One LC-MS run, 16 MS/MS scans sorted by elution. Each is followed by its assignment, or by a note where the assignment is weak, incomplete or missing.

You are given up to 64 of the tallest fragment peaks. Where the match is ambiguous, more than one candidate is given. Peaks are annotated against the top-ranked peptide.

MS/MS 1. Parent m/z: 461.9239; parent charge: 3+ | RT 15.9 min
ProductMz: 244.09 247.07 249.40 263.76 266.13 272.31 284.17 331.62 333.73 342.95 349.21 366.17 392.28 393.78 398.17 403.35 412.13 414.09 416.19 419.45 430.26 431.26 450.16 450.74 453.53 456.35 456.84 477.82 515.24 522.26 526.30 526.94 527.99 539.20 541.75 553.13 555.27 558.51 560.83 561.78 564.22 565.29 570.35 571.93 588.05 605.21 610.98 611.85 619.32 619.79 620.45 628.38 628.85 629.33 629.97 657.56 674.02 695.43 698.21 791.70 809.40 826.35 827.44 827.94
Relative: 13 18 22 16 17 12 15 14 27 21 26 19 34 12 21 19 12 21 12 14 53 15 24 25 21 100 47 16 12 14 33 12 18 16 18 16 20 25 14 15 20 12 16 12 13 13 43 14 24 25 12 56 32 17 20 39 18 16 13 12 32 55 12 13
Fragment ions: b4++ 272.31, b3 or b7++ 414.09, y4 430.26, y4 iso1 431.26, b8++ 477.82, b9++ 526.30, y5 558.51, b11++ or y11-H2O++ 619.32, y11++ 628.38, b7 826.35, b7 iso1 827.44
Leading candidate: KEREPADKPSVK - 99%

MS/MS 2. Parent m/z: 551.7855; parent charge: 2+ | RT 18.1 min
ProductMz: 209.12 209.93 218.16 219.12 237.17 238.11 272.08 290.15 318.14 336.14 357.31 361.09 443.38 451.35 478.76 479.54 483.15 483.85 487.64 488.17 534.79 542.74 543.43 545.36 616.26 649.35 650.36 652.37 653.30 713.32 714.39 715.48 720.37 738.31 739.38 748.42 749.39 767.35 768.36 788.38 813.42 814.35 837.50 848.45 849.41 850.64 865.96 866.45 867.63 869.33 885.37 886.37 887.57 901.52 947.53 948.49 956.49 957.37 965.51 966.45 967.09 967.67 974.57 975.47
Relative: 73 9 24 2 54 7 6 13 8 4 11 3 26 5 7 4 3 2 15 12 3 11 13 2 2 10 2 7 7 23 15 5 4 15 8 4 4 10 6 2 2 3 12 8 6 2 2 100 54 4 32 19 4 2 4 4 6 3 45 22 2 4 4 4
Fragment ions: a2 209.12, y2 218.16, b2 237.17, b3 336.14, b7++ 443.38, b4 451.35, precursor-H2O++ 542.74, y5 652.37, y6 767.35, y6 iso1 768.36, y7-H2O 848.45, y7 866.45, y7 iso1 867.63, b7 885.37, b7 iso1 886.37, y8-H2O 947.53, b8 956.49, b8 iso1 957.37, y8 965.51, y8 iso1 966.45
Leading candidate: HVVDRYDAK - 99%

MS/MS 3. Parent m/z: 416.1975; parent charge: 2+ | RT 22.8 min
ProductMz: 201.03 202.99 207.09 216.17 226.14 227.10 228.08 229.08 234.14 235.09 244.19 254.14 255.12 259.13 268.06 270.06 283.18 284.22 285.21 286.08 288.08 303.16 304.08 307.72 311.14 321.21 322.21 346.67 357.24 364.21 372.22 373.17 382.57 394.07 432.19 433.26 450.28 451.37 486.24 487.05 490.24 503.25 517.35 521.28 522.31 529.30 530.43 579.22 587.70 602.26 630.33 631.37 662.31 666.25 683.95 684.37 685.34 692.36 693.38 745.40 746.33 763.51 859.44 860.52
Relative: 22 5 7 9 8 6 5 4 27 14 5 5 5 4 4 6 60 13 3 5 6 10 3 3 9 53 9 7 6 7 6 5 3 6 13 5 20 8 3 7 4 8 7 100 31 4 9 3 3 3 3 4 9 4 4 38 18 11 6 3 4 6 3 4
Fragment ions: y2-H2O 216.17, y2 234.14, a2 283.18, y3-H2O 303.16, b2 311.14, y3 321.21, b3-H2O 364.21, y4-H2O 432.19, y4 450.28, y4 iso1 451.37, y5-H2O 503.25, y5 521.28, y5 iso1 522.31, y6-H2O 666.25, y6 684.37, b6 685.34
Leading candidate: FYAESSK - 99%

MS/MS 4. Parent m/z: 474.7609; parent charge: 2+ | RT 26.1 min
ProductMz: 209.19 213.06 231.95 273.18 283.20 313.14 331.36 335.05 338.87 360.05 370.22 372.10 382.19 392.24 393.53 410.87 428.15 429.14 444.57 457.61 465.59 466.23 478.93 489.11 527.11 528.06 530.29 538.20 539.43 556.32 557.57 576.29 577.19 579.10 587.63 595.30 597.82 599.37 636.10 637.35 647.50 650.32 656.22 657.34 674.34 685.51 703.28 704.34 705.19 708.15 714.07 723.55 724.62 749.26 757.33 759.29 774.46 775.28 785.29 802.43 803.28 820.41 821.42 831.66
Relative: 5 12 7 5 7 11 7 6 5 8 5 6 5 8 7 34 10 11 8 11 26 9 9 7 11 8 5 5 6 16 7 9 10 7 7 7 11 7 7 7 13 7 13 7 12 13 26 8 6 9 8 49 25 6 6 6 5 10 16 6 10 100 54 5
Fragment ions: b2-NH3 209.19, b3 313.14, y8++ 410.87, precursor-H2O++ 465.59, b6-H2O 538.20, b6 556.32, b7 703.28, b7 iso1 704.34, y7 723.55, y7 iso1 724.62, b8-NH3 785.29, y8 820.41, y8 iso1 821.42
Leading candidate: KPSAGDFVK - 99%

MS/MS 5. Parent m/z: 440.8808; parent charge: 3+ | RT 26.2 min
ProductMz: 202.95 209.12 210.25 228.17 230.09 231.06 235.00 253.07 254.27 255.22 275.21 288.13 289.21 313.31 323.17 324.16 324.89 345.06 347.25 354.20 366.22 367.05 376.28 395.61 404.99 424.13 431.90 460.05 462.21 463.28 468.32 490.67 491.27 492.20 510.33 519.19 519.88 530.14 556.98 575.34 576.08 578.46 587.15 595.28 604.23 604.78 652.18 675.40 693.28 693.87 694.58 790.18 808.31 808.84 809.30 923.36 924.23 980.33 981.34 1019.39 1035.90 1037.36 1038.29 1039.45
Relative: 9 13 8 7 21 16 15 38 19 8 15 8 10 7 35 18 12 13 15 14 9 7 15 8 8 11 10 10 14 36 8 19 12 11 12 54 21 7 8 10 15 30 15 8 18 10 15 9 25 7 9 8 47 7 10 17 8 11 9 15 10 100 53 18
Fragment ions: y2 275.21, b4-H2O 323.17, y6++ 347.25, y3 376.28, y7-H2O++ 395.61, y7++ 404.99, y8++ 462.21, y4 463.28, y9++ 490.67, y10-H2O++ 510.33, y10++ 519.19, y11++ 576.08, y5 578.46, y12-H2O++ 595.28, y12++ 604.23, y6 693.28, y7 808.31, y8 923.36, y8 iso1 924.23, y9 980.33, y10-H2O 1019.39, y10 1037.36, y10 iso1 1038.29
Leading candidate: LGLGGDDDDSTKK - 99%

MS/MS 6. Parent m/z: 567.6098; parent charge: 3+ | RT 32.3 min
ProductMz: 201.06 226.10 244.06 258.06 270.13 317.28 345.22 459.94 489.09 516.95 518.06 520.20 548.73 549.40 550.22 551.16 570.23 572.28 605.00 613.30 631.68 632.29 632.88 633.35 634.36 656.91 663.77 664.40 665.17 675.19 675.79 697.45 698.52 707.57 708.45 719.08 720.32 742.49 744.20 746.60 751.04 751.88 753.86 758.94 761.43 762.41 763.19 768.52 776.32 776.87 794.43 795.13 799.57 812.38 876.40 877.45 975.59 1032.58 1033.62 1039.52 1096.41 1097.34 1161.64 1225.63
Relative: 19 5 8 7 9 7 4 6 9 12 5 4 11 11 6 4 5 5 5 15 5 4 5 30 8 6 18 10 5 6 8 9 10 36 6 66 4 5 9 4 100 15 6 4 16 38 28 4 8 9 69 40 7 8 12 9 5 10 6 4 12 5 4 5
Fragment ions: b2 201.06, b3-H2O 270.13, y5++ 317.28, y8++ 520.20, y9++ 548.73, y10++ 613.30, y5 633.35, y5 iso1 634.36, y11++ 663.77, y12-H2O++ 698.52, y12++ 707.57, y13++ 751.04, y6 761.43, y14++ 794.43, y7 876.40, y7 iso1 877.45, y8 1039.52, y9 1096.41, y9 iso1 1097.34, y10 1225.63
Leading candidate: LSSSTEGYDKPTLM[+15.9949]R - 99%

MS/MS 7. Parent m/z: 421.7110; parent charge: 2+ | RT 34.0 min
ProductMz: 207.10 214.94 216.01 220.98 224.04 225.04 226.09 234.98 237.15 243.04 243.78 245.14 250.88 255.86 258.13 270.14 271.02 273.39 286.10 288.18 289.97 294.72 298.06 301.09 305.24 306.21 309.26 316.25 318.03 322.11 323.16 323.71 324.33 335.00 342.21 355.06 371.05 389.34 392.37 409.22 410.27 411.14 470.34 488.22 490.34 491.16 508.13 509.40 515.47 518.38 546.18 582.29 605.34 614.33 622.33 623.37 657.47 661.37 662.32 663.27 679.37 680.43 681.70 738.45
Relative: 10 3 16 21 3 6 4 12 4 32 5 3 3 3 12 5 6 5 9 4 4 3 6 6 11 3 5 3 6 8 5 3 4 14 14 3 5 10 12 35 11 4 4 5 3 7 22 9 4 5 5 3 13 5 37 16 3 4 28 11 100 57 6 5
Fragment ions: b2 220.98, b3-NH3 318.03, y2 322.11, b3 335.00, y3 409.22, y3 iso1 410.27, y4-NH3 491.16, y4 508.13, y5 622.33, y5 iso1 623.37, y6-H2O 661.37, y6-NH3 662.32, y6-NH3 iso1 663.27, y6 679.37, y6 iso1 680.43
Leading candidate: YGNVSFR - 99%

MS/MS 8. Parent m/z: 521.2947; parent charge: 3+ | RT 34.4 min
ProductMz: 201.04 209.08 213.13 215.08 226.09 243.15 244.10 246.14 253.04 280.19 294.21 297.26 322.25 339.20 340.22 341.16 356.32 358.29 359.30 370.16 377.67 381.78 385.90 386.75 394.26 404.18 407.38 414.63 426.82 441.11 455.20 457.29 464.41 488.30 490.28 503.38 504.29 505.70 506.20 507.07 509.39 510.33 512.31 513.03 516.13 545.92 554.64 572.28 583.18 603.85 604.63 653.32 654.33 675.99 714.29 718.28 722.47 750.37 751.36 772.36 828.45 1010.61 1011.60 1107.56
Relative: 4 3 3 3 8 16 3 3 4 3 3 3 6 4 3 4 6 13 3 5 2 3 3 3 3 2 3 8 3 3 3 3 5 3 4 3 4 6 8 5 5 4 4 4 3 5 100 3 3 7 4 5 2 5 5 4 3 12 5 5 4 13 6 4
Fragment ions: b2-NH3 226.09, b2 243.15, b3-NH3 339.20, b3 356.32, y3 358.29, y3 iso1 359.30, b4 455.20, y8++ 457.29, y9++ 506.20, y10++ 554.64, y11++ 603.85, y9 1010.61, y9 iso1 1011.60, y10 1107.56
Leading candidate: NQIVPPAKDQIPNK - 99%

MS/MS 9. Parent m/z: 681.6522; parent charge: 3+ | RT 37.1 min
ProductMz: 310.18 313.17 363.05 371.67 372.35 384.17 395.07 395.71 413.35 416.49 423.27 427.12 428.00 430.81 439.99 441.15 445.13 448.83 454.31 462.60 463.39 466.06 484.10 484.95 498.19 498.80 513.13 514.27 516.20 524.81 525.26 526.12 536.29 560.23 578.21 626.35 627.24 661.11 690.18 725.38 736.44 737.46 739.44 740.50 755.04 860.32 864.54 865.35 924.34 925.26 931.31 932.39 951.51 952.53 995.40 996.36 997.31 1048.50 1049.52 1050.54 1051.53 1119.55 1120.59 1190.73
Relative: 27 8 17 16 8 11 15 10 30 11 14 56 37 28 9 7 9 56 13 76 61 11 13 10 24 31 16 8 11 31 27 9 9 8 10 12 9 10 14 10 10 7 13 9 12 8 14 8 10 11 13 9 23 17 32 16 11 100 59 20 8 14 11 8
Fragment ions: y2 or b3 310.18, b6++ 363.05, y3 423.27, b7++ 427.12, b8++ 462.60, b9++ 498.19, y9++ 524.81, y4 536.29, b5 578.21, b13++ 690.18, b6 725.38, y6 736.44, y7 864.54, y7 iso1 865.35, b8 924.34, y16++ 925.26, y8 951.51, y8 iso1 952.53, b9 995.40, b9 iso1 996.36, y9 1048.50, y9 iso1 1049.52, y10 1119.55, y10 iso1 1120.59, y11 1190.73
Leading candidate: GHDMHM[+15.9949]QAAPSQAELLYK - 80%; or GHDM[+15.9949]HMQAAPSQAELLYK - 20%
Same sequence; the site is what is uncertain.

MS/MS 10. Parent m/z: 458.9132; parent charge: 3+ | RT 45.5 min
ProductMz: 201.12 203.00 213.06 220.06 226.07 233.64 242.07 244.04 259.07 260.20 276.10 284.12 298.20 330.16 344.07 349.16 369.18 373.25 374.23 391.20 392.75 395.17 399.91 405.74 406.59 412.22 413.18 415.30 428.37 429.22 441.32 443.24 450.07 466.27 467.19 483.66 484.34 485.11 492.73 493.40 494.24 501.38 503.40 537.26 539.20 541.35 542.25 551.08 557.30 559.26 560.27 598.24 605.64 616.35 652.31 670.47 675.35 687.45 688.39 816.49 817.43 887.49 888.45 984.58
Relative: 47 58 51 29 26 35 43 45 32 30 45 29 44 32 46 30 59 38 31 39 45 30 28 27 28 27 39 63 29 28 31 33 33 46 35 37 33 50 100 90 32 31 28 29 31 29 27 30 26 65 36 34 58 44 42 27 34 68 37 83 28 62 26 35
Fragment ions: y2 260.20, b2 276.10, y3 373.25, b3 391.20, y7-H2O++ 399.91, y9++ 492.73, y4 501.38, y10-H2O++ or b5-H2O 541.35, b5 559.26, y5 616.35, y6 687.45, y6 iso1 688.39, y7 816.49, y7 iso1 817.43, y8 887.49, y8 iso1 888.45, y9 984.58
Leading candidate: FQDPAEADKLLK - 99%

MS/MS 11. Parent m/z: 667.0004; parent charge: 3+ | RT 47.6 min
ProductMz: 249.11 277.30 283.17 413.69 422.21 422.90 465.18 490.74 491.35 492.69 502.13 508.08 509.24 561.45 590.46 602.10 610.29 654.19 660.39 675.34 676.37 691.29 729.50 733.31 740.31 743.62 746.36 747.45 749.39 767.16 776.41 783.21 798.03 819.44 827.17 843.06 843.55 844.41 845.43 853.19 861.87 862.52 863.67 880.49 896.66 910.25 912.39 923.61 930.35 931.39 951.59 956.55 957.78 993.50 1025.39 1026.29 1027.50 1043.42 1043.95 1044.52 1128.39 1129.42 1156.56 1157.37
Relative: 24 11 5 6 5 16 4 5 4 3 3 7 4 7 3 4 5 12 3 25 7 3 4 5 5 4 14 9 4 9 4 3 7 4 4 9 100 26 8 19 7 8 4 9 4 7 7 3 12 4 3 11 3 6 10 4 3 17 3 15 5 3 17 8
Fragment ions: a2 249.11, b2 277.30, y5 561.45, b12-H2O++ or b12-NH3++ 654.19, y6 675.34, y6 iso1 676.37, y7 746.36, y7 iso1 747.45, y8 843.55, y8 iso1 844.41, y16-H2O++ 853.19, y16++ 861.87, b8-H2O 912.39, b8 930.35, b8 iso1 931.39, y9 956.55, b9-H2O 1025.39, b9-H2O iso1 1026.29, b9 1043.42, b10 or y11 1156.56
Leading candidate: YIEENHGSILPANADLSR - 99%

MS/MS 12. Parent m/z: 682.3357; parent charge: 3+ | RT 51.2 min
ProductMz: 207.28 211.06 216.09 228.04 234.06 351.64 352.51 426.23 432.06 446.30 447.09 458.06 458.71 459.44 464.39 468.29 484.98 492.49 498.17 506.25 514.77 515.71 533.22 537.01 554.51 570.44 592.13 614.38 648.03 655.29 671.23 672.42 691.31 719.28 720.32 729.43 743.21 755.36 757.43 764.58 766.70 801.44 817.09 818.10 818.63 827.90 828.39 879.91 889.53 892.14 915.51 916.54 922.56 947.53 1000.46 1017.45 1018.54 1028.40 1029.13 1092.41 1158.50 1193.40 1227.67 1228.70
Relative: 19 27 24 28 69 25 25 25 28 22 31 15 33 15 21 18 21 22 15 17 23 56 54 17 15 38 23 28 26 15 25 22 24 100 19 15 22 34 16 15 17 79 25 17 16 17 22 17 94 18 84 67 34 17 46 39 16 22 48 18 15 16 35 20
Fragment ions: y2-H2O 216.09, y2 234.06, y4 446.30, b8++ 458.71, b4-H2O 468.29, b9++ 514.77, y5 533.22, y6 719.28, y6 iso1 720.32, b7 801.44, y7 818.63, y8 889.53, b8 915.51, y9 1017.45, y9 iso1 1018.54, b9 1028.40, b11 1227.67, b11 iso1 1228.70
Leading candidate: SLREEGENLQAVWSPDSK - 99%

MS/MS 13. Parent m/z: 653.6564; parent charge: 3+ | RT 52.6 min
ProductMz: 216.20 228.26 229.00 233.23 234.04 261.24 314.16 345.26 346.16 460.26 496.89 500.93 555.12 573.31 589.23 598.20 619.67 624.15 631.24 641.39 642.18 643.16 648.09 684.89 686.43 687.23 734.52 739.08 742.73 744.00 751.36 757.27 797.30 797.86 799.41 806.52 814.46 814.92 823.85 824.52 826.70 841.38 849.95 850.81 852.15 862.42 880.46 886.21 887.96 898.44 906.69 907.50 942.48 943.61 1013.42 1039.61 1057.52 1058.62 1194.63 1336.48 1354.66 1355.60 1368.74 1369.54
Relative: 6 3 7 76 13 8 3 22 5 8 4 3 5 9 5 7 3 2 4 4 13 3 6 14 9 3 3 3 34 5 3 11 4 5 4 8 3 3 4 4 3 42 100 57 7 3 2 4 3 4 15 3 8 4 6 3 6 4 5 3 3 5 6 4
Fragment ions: a2 233.23, b2 261.24, y3 345.26, y4 460.26, y11++ 641.39, y12++ or b12-H2O++ 684.89, y6 686.43, y6 iso1 687.23, y13++ 742.73, y14++ 806.52, y7 814.46, y15-H2O++ or y15-NH3++ 841.38, y15++ 849.95, y16++ 906.69, y8 942.48, y8 iso1 943.61, y9-H2O 1039.61, y9 1057.52, y9 iso1 1058.62, y10 1194.63, y12 1368.74
Leading candidate: FISQDSSHDQQLLDGLR - 99%

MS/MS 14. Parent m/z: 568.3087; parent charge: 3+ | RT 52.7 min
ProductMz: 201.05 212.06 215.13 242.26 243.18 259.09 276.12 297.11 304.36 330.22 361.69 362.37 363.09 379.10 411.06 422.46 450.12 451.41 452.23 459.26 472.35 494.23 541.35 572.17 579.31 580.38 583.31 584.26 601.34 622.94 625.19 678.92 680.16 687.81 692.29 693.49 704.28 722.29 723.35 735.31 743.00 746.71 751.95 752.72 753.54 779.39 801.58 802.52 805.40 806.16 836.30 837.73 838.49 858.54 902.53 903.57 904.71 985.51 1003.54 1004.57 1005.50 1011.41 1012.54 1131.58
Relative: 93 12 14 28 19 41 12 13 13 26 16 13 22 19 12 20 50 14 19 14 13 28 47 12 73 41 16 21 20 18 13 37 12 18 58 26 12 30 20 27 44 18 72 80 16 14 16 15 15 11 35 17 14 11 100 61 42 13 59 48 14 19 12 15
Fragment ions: b2 201.05, y2 276.12, b3 330.22, y3 363.09, y4 450.12, y8++ 452.23, b4 459.26, b5 572.17, y5 579.31, y11++ 622.94, y12++ 687.81, y6 692.29, y13++ 751.95, b14++ 779.39, b7 801.58, y7 805.40, y8 902.53, y8 iso1 903.57, y9 1003.54, y9 iso1 1004.57, b9 1011.41, b9 iso1 1012.54, y10 1131.58
Leading candidate: SLEELKTPLLESSEK - 99%

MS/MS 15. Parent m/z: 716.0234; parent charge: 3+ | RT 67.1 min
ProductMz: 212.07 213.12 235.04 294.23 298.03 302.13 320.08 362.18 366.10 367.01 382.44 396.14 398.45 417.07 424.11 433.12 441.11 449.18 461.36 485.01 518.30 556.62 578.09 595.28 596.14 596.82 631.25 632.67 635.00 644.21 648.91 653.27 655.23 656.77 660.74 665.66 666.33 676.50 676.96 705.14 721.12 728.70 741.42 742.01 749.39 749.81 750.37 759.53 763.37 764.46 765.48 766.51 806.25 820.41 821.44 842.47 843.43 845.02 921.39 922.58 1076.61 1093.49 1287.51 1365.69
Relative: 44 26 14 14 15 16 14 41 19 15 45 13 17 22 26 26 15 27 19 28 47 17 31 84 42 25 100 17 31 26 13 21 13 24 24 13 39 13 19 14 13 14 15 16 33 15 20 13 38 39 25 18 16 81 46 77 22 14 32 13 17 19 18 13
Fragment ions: y2 294.23, b3 362.18, y7++ 382.44, y3 441.11, y9++ or b4 461.36, y10++ or b5 518.30, y5 595.28, y5 iso1 596.14, b6 631.25, y13++ 653.27, y6 666.33, y7 763.37, y8 820.41, y8 iso1 821.44, b8 842.47, y9 921.39, y9 iso1 922.58, b11-H2O 1093.49
Leading candidate: TPYVGIPNPDGNTGPAPGFFK - 99%

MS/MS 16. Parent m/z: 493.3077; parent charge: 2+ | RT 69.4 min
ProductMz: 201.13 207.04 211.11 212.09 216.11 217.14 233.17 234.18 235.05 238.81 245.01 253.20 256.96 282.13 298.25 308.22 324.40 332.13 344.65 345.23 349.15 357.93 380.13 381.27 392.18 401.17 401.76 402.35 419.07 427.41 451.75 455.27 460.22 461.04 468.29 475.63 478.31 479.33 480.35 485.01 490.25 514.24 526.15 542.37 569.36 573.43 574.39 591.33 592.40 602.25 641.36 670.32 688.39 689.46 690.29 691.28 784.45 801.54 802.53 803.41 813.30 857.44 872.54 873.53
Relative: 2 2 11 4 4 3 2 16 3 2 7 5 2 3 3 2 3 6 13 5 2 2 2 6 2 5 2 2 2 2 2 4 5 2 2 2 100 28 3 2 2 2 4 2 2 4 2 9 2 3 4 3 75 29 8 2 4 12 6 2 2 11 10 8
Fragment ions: y2-H2O 216.11, y2 234.18, b3 298.25, y6++ 344.65, y3 381.27, y4-H2O 460.22, y4-H2O iso1 461.04, y4 478.31, y4 iso1 479.33, y5-H2O 573.43, y5 591.33, y5 iso1 592.40, y6-H2O 670.32, y6 688.39, y6 iso1 689.46, y7-NH3 784.45, y7 801.54, y7 iso1 802.53, y8 872.54
Leading candidate: LALPLPFSK - 99%

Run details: Source organism: Arabidopsis thaliana. The sample: genotype: DCS5 overexpression (YFP tag); treatment: immunoprecipitation bait DCS5 (YFP tag). The peptides result from digestion with trypsin. Tandem mass spectra were obtained on Orbitrap Fusion by means of HCD fragmentation. Fragment tolerance: 0.5 m/z.